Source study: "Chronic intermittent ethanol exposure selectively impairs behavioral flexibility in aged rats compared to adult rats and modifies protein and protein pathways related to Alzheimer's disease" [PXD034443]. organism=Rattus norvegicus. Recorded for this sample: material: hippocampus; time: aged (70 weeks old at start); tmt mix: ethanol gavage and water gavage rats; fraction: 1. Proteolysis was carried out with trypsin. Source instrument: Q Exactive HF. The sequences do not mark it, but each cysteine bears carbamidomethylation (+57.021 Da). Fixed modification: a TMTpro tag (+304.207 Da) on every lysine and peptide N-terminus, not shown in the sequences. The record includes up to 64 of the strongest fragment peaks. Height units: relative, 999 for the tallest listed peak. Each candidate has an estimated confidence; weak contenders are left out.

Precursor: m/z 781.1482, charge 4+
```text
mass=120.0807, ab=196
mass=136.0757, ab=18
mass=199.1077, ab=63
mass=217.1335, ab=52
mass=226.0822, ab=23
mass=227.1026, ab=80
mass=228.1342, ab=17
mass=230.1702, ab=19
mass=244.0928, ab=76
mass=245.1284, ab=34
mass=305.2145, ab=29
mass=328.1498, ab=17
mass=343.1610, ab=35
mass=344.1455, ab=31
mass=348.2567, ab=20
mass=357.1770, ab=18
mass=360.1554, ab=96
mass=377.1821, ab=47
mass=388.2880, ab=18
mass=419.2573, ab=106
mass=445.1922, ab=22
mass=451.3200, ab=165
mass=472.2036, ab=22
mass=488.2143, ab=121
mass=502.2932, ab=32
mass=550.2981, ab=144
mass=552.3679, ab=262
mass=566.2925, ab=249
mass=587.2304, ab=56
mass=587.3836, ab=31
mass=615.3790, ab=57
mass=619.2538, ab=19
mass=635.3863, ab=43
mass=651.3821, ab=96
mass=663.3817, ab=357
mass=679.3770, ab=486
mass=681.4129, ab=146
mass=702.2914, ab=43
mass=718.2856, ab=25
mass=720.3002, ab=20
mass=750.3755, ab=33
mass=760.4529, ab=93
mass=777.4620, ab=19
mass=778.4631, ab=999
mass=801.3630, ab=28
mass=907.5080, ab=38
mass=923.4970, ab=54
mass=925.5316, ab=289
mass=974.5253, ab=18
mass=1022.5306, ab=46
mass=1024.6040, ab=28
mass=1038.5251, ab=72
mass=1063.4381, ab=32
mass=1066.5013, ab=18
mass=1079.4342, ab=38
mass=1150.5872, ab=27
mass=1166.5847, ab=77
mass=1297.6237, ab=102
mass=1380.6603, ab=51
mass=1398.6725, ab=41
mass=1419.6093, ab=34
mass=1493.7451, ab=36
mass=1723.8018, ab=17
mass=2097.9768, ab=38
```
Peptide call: NM(ox)IPFDQMTIDDLNEVFPETK, probability 90%; NMIPFDQM(ox)TIDDLNEVFPETK, probability 5%
The doubt is over which residue is modified.
Chemical formula: C126[13C]14H219N27[15N]4O44S2; Share of listed intensity explained: 79%; Bond coverage: 14 of 20; Protein: ATP synthase peripheral stalk subunit d, mitochondrial (Atp5pd, P31399); Residues whose order the peaks leave open: P4-F5, I10-E15
Identified fragments (top candidate):
- immonium F, 120.0807
- internal PE-CO, 199.1077
- internal PF-CO, 217.1335
- internal PE, 227.1026
- internal LN, 228.1342
- internal DQ, 244.0928
- internal PF, 245.1284
- tag ion, 305.2145
- internal PET, 328.1498
- internal DLN, 343.1610
- internal IDD, 344.1455
- internal LNE, 357.1770
- internal PFD, 360.1554
- b_1, 419.2573
- internal TIDD, 445.1922
- y_1, 451.3200
- internal DLNE, 472.2036
- internal PFDQ, 488.2143
- b_2-CH4SO, 502.2932
- y_2, 552.3679
- b_2, 566.2925
- b_3-CH4SO, 615.3790
- internal PFDQM, 619.2538
- a_3, 651.3821
- b_3, 679.3770
- y_3, 681.4129
- internal PFDQMT, 720.3002
- y_4-H2O, 760.4529
- y_4, 778.4631
- b_5, 923.4970
- y_5, 925.5316
- b_6-CH4SO, 974.5253
- y_6, 1024.6040
- b_6, 1038.5251
- b_7, 1166.5847
- b_8, 1297.6237
- b_9-H2O, 1380.6603
- b_9, 1398.6725
- b_10-H2O, 1493.7451
- b_12-H2O, 1723.8018
- b_15, 2097.9768